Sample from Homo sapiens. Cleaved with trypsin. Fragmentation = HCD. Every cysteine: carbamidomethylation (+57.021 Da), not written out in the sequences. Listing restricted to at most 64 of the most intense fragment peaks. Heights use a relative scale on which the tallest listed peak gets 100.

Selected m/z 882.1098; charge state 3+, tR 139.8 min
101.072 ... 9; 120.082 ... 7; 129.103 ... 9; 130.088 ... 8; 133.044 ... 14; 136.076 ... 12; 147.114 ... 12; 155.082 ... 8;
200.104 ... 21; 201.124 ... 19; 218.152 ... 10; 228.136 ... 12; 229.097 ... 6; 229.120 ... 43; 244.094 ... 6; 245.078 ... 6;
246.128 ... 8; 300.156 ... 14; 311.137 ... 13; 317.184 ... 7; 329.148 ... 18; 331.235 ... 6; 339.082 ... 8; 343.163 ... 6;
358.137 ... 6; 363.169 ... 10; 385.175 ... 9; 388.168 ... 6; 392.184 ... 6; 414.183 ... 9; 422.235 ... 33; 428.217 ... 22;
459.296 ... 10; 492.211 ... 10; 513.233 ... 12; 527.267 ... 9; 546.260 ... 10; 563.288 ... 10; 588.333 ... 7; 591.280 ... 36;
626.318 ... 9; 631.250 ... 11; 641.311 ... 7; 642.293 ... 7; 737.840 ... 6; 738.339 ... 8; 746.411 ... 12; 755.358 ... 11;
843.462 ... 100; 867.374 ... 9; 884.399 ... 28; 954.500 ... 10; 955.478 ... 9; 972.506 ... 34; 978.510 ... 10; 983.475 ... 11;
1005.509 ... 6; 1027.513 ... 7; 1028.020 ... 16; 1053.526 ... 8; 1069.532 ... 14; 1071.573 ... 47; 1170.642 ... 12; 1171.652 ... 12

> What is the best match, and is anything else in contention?
1. VQ[+0.9840]AQYPGVCINNEVVEPSAEQIAK, confident

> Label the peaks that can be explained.
147.114 y1 | 218.152 y2 | 331.235 y3 | 459.296 y4 | 588.333 y5 | 746.411 y7 | 843.462 y8 | 422.235 y8++ | 972.506 y9 | 1071.573 y10 | 1170.642 y11 | 1027.513 y19++ | 229.120 b2 | 300.156 b3 | 428.217 b4 | 591.280 b5 | 129.103 y1-H2O | 130.088 y1-NH3 | 954.500 y9-H2O | 955.478 y9-NH3 | 201.124 a2 | 563.288 a5 | 155.082 int. PG | 200.104 int. AQ | 228.136 int. IN | 229.097 int. NN | 244.094 int. NE | 329.148 int. Q[+0.9840]AQ | 343.163 int. NEV | 358.137 int. NNE | 363.169 int. AQY | 385.175 int. EPSA | 388.168 int. CIN | 414.183 int. PGVC | 492.211 int. Q[+0.9840]AQY | 513.233 int. PSAEQ | 527.267 int. PGVCI | 626.318 int. PSAEQI | 641.311 int. PGVCIN | 101.072 imm(Q) | 133.044 imm(C(cam)) | 136.076 imm(Y) | 1028.020 y19++ iso1 | 1171.652 y11 iso1

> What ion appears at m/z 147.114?
Assignment for m/z 147.114: y1, i.e. the last residue (K), charge 1+.

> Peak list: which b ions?
b2, b3, b4 and b5.